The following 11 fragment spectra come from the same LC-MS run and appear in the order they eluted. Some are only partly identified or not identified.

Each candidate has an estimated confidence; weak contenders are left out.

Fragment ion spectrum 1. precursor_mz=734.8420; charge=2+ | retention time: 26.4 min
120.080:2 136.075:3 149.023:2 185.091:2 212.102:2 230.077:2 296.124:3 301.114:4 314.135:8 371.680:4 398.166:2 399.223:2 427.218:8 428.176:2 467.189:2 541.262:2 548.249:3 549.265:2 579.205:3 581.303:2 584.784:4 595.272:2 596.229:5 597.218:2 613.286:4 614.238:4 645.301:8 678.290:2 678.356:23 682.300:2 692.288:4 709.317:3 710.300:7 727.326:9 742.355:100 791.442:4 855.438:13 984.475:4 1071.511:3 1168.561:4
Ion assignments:
m/z 548.249: y4
m/z 645.301: y5 +P
m/z 742.355: y6 +P
m/z 371.680: y6^2
m/z 855.438: y7 +L
m/z 984.475: y8 +E
m/z 1071.511: y9 +S
m/z 1168.561: y10 +P
m/z 584.784: y10^2
m/z 301.114: b3 +ADN
m/z 398.166: b4 +P
m/z 614.238: b6 +SE
m/z 727.326: b7 +L
m/z 581.303: y5-CH4SO
m/z 678.356: y6-CH4SO
m/z 791.442: y7-CH4SO
m/z 467.189: b5-H2O
m/z 596.229: b6-H2O
m/z 597.218: b6-NH3
m/z 709.317: b7-H2O
m/z 710.300: b7-NH3
m/z 185.091: internal-PS
m/z 212.102: internal-NP
m/z 230.077: internal-DN
m/z 296.124: internal-PSE-H2O
m/z 314.135: internal-PSE
m/z 427.218: internal-PSEL
m/z 428.176: internal-NPSE
Leading candidate: ADNPSELPPPM[+15.9949]ER
Certainty: almost certain, 99%
Explained intensity: 89% | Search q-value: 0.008 | Protein: Segment polarity protein dishevelled homolog DVL-3 (DVL3, Q92997) | Neutral mass: 1467.669 Da | Cleavage: one end was not made by the enzyme

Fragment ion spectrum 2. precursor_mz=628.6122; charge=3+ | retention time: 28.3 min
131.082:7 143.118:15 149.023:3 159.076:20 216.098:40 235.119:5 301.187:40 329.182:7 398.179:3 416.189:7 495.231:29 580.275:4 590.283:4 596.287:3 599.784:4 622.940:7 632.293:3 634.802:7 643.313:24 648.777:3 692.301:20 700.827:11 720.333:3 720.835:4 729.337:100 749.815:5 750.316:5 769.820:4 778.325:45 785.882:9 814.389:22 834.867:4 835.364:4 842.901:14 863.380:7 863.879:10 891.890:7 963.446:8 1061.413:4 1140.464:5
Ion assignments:
m/z 398.179: y5
m/z 495.231: y6 +P
m/z 632.293: y7 +H
m/z 1140.464: y11
m/z 692.301: y13^2 +SR
m/z 749.815: y14^2 +D
m/z 778.325: y15^2 +G
m/z 834.867: y16^2 +I
m/z 863.380: y17^2 +G
m/z 891.890: y18^2 +G
m/z 159.076: b2 +TG
m/z 216.098: b3 +G
m/z 329.182: b4 +I
m/z 643.313: y13-H3PO4^2
m/z 700.827: y14-H3PO4^2
m/z 729.337: y15-H3PO4^2
m/z 769.820: y15-NH3^2
m/z 785.882: y16-H3PO4^2
m/z 814.389: y17-H3PO4^2
m/z 842.901: y18-H3PO4^2
m/z 131.082: a2
m/z 301.187: a4
m/z 622.940: parent-NH3^3
m/z 235.119: internal-HP
m/z 416.189: internal-GDSR
m/z 750.316: y14^2 13C
m/z 835.364: y16^2 13C
m/z 863.879: y17^2 13C
Leading candidate: TGGIGDSRPPS[+79.9663]FHPHAGGG
Certainty: about even, 55%
Other possibilities: TGGIGDS[+79.9663]RPPSFHPHAGGG, about even, 40%
The peaks do not settle the modification site.
Protein: Segment polarity protein dishevelled homolog DVL-3 (DVL3, Q92997) | Neutral mass: 1882.815 Da

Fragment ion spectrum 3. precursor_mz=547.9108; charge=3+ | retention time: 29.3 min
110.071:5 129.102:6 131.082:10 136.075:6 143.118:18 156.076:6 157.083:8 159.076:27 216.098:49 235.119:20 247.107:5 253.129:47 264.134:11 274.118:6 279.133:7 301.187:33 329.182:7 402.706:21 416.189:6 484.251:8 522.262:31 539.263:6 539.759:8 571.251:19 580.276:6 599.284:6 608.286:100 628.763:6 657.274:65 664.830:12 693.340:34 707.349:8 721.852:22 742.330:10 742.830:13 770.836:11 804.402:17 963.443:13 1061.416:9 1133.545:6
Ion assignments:
m/z 156.076: y1 +H
m/z 253.129: y2 +P
m/z 571.251: y9^2
m/z 628.763: y10^2 +D
m/z 657.274: y11^2 +G
m/z 742.330: y13^2 +GI
m/z 770.836: y14^2 +G
m/z 159.076: b2 +TG
m/z 216.098: b3 +G
m/z 329.182: b4 +I
m/z 235.119: y2-H2O
m/z 522.262: y9-H3PO4^2
m/z 608.286: y11-H3PO4^2
m/z 664.830: y12-H3PO4^2
m/z 693.340: y13-H3PO4^2
m/z 721.852: y14-H3PO4^2
m/z 131.082: a2
m/z 301.187: a4
m/z 416.189: internal-GDSR
m/z 110.071: imm(H)
m/z 742.830: y13^2 13C
Leading candidate: TGGIGDSRPPS[+79.9663]FHPH
Certainty: about even, 55%
Other possibilities: TGGIGDS[+79.9663]RPPSFHPH, about even, 40%
The peaks do not settle the modification site.
Protein: Segment polarity protein dishevelled homolog DVL-3 (DVL3, Q92997) | Neutral mass: 1640.711 Da

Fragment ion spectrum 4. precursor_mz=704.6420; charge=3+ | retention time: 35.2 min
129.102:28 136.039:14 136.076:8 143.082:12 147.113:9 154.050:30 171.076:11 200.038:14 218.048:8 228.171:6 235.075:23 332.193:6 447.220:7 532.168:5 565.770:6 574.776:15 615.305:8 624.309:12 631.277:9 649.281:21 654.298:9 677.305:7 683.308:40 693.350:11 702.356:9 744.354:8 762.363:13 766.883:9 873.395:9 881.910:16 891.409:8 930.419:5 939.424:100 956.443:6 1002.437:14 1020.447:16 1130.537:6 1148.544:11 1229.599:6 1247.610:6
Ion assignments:
m/z 147.113: y1 +K
m/z 332.193: y3 +NA
m/z 447.220: y4 +D
m/z 649.281: y6 +SD
m/z 762.363: y7 +I
m/z 891.409: y8 +E
m/z 1020.447: y9 +E
m/z 1148.544: y10 +K
m/z 574.776: y10^2
m/z 1247.610: y11 +V
m/z 624.309: y11^2
m/z 702.356: y13^2 +GV
m/z 881.910: y16^2 +DD[-18.0106]F
m/z 939.424: y17^2 +D
m/z 235.075: b2 +SM[+15.9949]
m/z 129.102: y1-H2O
m/z 744.354: y7-H2O
m/z 873.395: y8-H2O
m/z 1002.437: y9-H2O
m/z 1130.537: y10-H2O
m/z 565.770: y10-H2O^2
m/z 1229.599: y11-H2O
m/z 615.305: y11-H2O^2
m/z 693.350: y13-H2O^2
m/z 766.883: y14-H2O^2
m/z 930.419: y17-H2O^2
m/z 171.076: b2-CH4SO
m/z 683.308: parent-CH4SO^3
m/z 228.171: internal-VK
Leading candidate: SM[+15.9949]DDD[-18.0106]FGVVKEEISDDNAK
Certainty: less likely, 25%
Other possibilities: SM[+15.9949]DD[-18.0106]DFGVVKEEISDDNAK, less likely, 25%
The peaks do not settle the modification site.
Neutral mass: 2110.904 Da

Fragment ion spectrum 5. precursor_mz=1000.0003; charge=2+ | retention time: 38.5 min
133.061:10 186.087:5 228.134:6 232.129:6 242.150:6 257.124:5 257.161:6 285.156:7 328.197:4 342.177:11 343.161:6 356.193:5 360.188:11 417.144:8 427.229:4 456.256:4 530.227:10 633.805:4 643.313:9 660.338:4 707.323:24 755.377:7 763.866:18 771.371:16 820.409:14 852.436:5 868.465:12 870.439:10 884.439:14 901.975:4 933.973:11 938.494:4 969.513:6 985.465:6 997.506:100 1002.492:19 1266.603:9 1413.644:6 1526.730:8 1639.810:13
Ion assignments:
m/z 133.061: y1 +N
m/z 232.129: y2 +V
m/z 360.188: y3 +Q
m/z 1002.492: y9
m/z 186.087: b3 +GGA
m/z 285.156: b4 +V
m/z 356.193: b5 +A
m/z 427.229: b6 +A
m/z 755.377: b9 +DGR
m/z 868.465: b10 +I
m/z 997.506: b11 +E
m/z 1266.603: b14 +PGD
m/z 633.805: b14^2
m/z 1413.644: b15 +M[+15.9949]
m/z 707.323: b15^2
m/z 1526.730: b16 +L
m/z 763.866: b16^2
m/z 1639.810: b17 +L
m/z 820.409: b17^2
m/z 884.439: b18^2 +Q
m/z 933.973: b19^2 +V
m/z 342.177: y3-H2O
m/z 343.161: y3-NH3
m/z 938.494: y9-CH4SO
m/z 985.465: y9-NH3
m/z 257.161: a4
m/z 328.197: a5
m/z 969.513: a11
m/z 228.134: internal-QV
m/z 242.150: internal-LQ
m/z 417.144: internal-PGDM[+15.9949]
m/z 456.256: internal-GRIE
m/z 530.227: internal-PGDM[+15.9949]L
m/z 643.313: internal-PGDM[+15.9949]LL
Leading candidate: GGAVAADGRIEPGDM[+15.9949]LLQVN
Certainty: almost certain, 99%
Explained intensity: 90% | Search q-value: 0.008 | Neutral mass: 1997.986 Da | Cleavage: one end was not made by the enzyme

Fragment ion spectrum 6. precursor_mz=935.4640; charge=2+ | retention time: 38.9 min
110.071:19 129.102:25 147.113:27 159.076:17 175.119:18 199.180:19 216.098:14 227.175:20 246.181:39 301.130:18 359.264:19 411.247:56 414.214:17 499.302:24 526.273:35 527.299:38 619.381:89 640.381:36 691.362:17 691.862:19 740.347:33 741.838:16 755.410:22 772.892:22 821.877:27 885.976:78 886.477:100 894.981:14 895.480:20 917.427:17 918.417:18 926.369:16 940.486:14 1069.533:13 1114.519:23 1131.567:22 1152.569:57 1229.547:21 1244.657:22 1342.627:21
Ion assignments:
m/z 147.113: y1 +K
m/z 246.181: y2 +V
m/z 359.264: y3 +L
m/z 619.381: y5 +PY
m/z 1114.519: y9
m/z 1229.547: y10 +D
m/z 1342.627: y11 +L
m/z 740.347: y12^2 +H
m/z 821.877: y13^2 +Y
m/z 227.175: b2 +II
m/z 527.299: b4 +YH
m/z 640.381: b5 +L
m/z 755.410: b6 +D
m/z 940.486: b8 +GQ
m/z 1069.533: b9 +E
m/z 129.102: y1-H2O
m/z 1131.567: y10-H3PO4
m/z 1244.657: y11-H3PO4
m/z 691.362: y12-H3PO4^2
m/z 772.892: y13-H3PO4^2
m/z 1152.569: b10-H3PO4
m/z 199.180: a2
m/z 499.302: a4
m/z 885.976: parent-H3PO4^2
m/z 301.130: internal-YH
m/z 414.214: internal-IYH
m/z 110.071: imm(H)
m/z 691.862: y12-H3PO4^2 13C
m/z 886.477: parent-H3PO4^2 13C
Leading candidate: IIYHLDGQET[+79.9663]PYLVK isolated at M+1
Certainty: almost certain, 99%
Explained intensity: 79% | Protein: Segment polarity protein dishevelled homolog DVL-3 (DVL3, Q92997) | Neutral mass: 1868.913 Da (M+1 peak)

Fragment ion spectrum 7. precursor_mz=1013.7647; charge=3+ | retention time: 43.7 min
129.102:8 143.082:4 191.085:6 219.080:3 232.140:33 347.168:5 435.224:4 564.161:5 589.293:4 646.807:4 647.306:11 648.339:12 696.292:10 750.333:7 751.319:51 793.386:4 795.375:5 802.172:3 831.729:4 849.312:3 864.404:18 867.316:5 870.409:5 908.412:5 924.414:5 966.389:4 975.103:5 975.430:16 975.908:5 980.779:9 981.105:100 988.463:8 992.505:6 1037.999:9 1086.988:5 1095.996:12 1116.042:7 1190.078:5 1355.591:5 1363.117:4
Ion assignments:
m/z 232.140: y2 +GR
m/z 347.168: y3 +N[+0.9840]
m/z 751.319: y6 +PC[+57.0215]F
m/z 864.404: y7 +L
m/z 992.505: y8 +K
m/z 589.293: y10^2 +NA
m/z 646.807: y11^2 +D
m/z 1086.988: y18^2
m/z 219.080: b2 +SM
m/z 564.161: b5 +DDD
m/z 867.316: b8 +FGV
m/z 966.389: b9 +V
m/z 795.375: y14-H3PO4^2
m/z 924.414: y16-H3PO4^2
m/z 988.463: y17-H3PO4^2
m/z 1037.999: y18-H3PO4^2
m/z 1116.042: y20-H3PO4^2
m/z 849.312: b8-H2O
m/z 1095.996: b20-H3PO4^2
m/z 1355.591: b24-H3PO4^2
m/z 191.085: a2
m/z 981.105: parent-H3PO4^3
Leading candidate: SMDDDFGVVKEEIS[+79.9663]DDNAKLPC[+57.0215]FN[+0.9840]GR
Certainty: highly likely, 85%
Explained intensity: 72% | Protein: Segment polarity protein dishevelled homolog DVL-3 (DVL3, Q92997) | Neutral mass: 3038.272 Da

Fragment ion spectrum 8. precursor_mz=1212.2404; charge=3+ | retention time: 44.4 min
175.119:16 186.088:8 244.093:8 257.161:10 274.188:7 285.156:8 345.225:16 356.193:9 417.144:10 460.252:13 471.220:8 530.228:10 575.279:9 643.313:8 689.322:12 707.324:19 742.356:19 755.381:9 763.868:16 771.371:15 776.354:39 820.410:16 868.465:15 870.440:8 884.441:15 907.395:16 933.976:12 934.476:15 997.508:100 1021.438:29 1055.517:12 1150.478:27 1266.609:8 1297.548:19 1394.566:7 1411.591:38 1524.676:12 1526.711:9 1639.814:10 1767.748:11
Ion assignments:
m/z 175.119: y1 +R
m/z 274.188: y2 +V
m/z 345.225: y3 +A
m/z 460.252: y4 +D
m/z 575.279: y5 +D
m/z 689.322: y6 +N
m/z 776.354: y7 +S
m/z 907.395: y8 +M
m/z 1021.438: y9 +N
m/z 1150.478: y10 +E
m/z 1297.548: y11 +F
m/z 1411.591: y12 +N
m/z 1524.676: y13 +I
m/z 1767.748: y15 +NE
m/z 186.088: b3 +GGA
m/z 285.156: b4 +V
m/z 356.193: b5 +A
m/z 755.381: b9
m/z 868.465: b10 +I
m/z 997.508: b11 +E
m/z 1266.609: b14 +PGD
m/z 707.324: b15^2 +M[+15.9949]
m/z 763.868: b16^2 +L
m/z 1639.814: b17 +L
m/z 820.410: b17^2
m/z 884.441: b18^2 +Q
m/z 933.976: b19^2 +V
m/z 1055.517: b21^2 +NE
m/z 257.161: y2-NH3
m/z 1394.566: y12-NH3
m/z 244.093: internal-NE
m/z 417.144: internal-PGDM[+15.9949]
m/z 471.220: internal-QVNE
m/z 530.228: internal-PGDM[+15.9949]L
m/z 643.313: internal-PGDM[+15.9949]LL
m/z 934.476: b19^2 13C
Leading candidate: GGAVAADGRIEPGDM[+15.9949]LLQVNEINFENMSNDDAVR isolated at M+1
Certainty: almost certain, 98%
Explained intensity: 92% | Protein: Segment polarity protein dishevelled homolog DVL-3 (DVL3, Q92997) | Neutral mass: 3633.699 Da (M+1 peak)

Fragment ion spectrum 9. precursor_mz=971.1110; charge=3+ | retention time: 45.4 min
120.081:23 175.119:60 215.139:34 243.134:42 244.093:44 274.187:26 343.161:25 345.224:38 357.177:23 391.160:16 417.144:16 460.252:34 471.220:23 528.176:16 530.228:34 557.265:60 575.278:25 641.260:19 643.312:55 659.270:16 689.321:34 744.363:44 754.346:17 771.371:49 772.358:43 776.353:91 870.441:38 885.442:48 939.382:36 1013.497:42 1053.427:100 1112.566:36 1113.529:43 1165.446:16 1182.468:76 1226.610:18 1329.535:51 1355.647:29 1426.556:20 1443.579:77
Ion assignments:
m/z 175.119: y1 +R
m/z 274.187: y2 +V
m/z 345.224: y3 +A
m/z 460.252: y4 +D
m/z 575.278: y5 +D
m/z 689.321: y6 +N
m/z 776.353: y7 +S
m/z 939.382: y8 +M[+31.9898]
m/z 1053.427: y9 +N
m/z 1182.468: y10 +E
m/z 1329.535: y11 +F
m/z 1443.579: y12 +N
m/z 243.134: b2 +IE
m/z 659.270: b6
m/z 772.358: b7 +L
m/z 885.442: b8 +L
m/z 1013.497: b9 +Q
m/z 1112.566: b10 +V
m/z 1226.610: b11 +N
m/z 1355.647: b12 +E
m/z 557.265: y5-H2O
m/z 1165.446: y10-NH3
m/z 1426.556: y12-NH3
m/z 641.260: b6-H2O
m/z 754.346: b7-H2O
m/z 215.139: a2
m/z 744.363: a7
m/z 244.093: internal-NE
m/z 343.161: internal-VNE
m/z 357.177: internal-NEI
m/z 391.160: internal-NFE
m/z 417.144: internal-PGDM[+15.9949]
m/z 471.220: internal-QVNE
m/z 530.228: internal-PGDM[+15.9949]L
m/z 643.312: internal-PGDM[+15.9949]LL
m/z 120.081: imm(F)
Leading candidate: IEPGDM[+15.9949]LLQVNEINFENM[+31.9898]SNDDAVR
Certainty: highly likely, 85%
Explained intensity: 90% | Protein: Segment polarity protein dishevelled homolog DVL-3 (DVL3, Q92997) | Neutral mass: 2910.311 Da

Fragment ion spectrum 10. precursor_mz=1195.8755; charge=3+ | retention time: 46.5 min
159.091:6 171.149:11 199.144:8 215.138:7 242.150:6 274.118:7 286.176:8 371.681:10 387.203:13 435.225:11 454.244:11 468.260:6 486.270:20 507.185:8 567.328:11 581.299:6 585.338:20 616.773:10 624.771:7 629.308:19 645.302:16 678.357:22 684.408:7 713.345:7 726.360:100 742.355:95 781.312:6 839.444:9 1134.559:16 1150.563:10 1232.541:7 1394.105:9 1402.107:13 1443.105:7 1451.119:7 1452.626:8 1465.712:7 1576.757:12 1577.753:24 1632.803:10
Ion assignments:
m/z 645.302: y5
m/z 742.355: y6 +P
m/z 371.681: y6^2
m/z 624.771: y10^2
m/z 199.144: b2 +VV
m/z 286.176: b3 +S
m/z 585.338: b5 +WL
m/z 684.408: b6 +V
m/z 1632.803: b16
m/z 678.357: y6-CH4SO
m/z 1150.563: y10-H3PO4
m/z 1402.107: y26-H3PO4^2
m/z 454.244: b4-H2O
m/z 567.328: b5-H2O
m/z 171.149: a2
m/z 274.118: internal-SW
m/z 387.203: internal-SWL
m/z 486.270: internal-VSWL
m/z 507.185: internal-PS[+79.9663]EL
m/z 159.091: imm(W)
Leading candidate: VVSWLVSAEGSHPDPAPFC[+57.0215]ADNPS[+79.9663]ELPPPM[+15.9949]ER isolated at M+1
Certainty: about even, 40%
Other possibilities: VVSWLVSAEGSHPDPAP[+15.9949]FC[+57.0215]ADNPS[+79.9663]ELPPPMER isolated at M+1, less likely, 20%; VVSWLVSAEGSH[+15.9949]PDPAPFC[+57.0215]ADNPS[+79.9663]ELPPPMER isolated at M+1, less likely, 15%
The peaks do not settle the modification site.
Neutral mass: 3584.605 Da (M+1 peak)

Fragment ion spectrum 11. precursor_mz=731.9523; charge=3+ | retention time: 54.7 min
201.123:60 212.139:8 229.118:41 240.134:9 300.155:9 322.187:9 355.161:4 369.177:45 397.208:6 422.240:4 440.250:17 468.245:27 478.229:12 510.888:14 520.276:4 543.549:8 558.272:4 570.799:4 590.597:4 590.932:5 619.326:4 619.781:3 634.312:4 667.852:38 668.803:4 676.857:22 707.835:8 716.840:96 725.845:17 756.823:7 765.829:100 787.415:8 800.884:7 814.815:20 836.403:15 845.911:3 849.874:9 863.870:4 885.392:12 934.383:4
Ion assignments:
m/z 322.187: y2 +FR
m/z 814.815: y12^2
m/z 229.118: b2 +DL
m/z 300.155: b3 +A
m/z 765.829: y12-H3PO4^2
m/z 934.383: y15-H3PO4^2
m/z 369.177: b4-H3PO4
m/z 468.245: b5-H3PO4
m/z 201.123: a2
Leading candidate: DLAS[+79.9663]VPPELT[+79.9663]AS[+79.9663]RQS[+79.9663]FR
Certainty: highly likely, 90%
Explained intensity: 46% | Protein: Segment polarity protein dishevelled homolog DVL-3 (DVL3, Q92997) | Neutral mass: 2192.835 Da

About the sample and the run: The sample was prepared from Homo sapiens. The study examines how casein kinase 1 epsilon (CK1ε) controls the conformation of Dishevelled-3 (DVL3) in the Wnt pathway. For mass spectrometry, FLAG-DVL3 was overexpressed in HEK293 cells with or without the studied kinase, immunoprecipitated and gel-separated, and the DVL3 band was analysed for protein identification and phosphosites. The sample: strain: HEK293; material: immunoprecipitated FLAG-DVL3 gel band from cells; genotype: FLAG-DVL3 overexpression; extract: TiO2 phosphopeptide enrichment; method: nanoLC-MS/MS DDA HCD, 65 min gradient. Digestion: trypsin. The technique used to fragment the peptides was HCD.